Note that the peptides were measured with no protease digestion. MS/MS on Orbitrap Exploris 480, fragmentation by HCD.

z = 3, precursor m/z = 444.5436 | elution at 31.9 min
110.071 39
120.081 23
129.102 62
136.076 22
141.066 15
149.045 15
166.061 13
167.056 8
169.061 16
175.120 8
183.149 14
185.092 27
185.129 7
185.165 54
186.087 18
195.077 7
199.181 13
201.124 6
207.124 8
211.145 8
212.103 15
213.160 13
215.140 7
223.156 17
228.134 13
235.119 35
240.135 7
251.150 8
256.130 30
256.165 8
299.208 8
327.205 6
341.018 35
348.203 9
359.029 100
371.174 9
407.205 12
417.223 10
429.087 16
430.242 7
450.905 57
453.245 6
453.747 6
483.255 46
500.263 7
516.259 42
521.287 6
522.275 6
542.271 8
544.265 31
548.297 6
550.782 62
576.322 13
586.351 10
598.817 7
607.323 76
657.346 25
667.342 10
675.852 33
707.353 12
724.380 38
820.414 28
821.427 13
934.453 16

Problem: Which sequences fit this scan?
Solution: ANDPNYLHRMT [confident]

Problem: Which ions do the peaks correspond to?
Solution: immonium H 110.07, immonium Y 136.08, b2-NH3 169.06, b2 186.09, y3 407.21, y8 2+ 516.26, y4 544.27, y5 657.35, y6 820.41, y7 934.45

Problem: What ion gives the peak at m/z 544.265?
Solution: The signal at m/z 544.265 corresponds to y4, namely the last 4 residues (HRMT), charge 1+.